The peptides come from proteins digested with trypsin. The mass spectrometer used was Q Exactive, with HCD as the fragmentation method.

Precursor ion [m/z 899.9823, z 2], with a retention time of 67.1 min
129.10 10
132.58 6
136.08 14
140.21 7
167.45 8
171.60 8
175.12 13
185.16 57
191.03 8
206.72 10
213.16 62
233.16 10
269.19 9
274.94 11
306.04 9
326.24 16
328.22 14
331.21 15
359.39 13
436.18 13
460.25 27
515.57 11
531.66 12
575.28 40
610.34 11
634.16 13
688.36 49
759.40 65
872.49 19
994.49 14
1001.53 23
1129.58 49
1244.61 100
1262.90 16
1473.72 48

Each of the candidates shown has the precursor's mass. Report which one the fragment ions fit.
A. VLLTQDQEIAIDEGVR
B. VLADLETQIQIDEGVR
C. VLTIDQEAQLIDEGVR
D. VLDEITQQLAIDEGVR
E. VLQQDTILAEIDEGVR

Candidate A: VLLTQDQEIAIDEGVR. Match counts for b and y ions: 13 for A, 6 for B, 7 for C, 8 for D and 7 for E.

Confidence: very strong, 99%
Peak assignments: 175.12 (y1) | 331.21 (y3) | 460.25 (y4) | 575.28 (y5) | 688.36 (y6) | 759.40 (y7) | 872.49 (y8) | 1001.53 (y9) | 1129.58 (y10) | 1244.61 (y11) | 1473.72 (y13) | 213.16 (b2) | 326.24 (b3) | 185.16 (a2) | 328.22 (internal-LLT)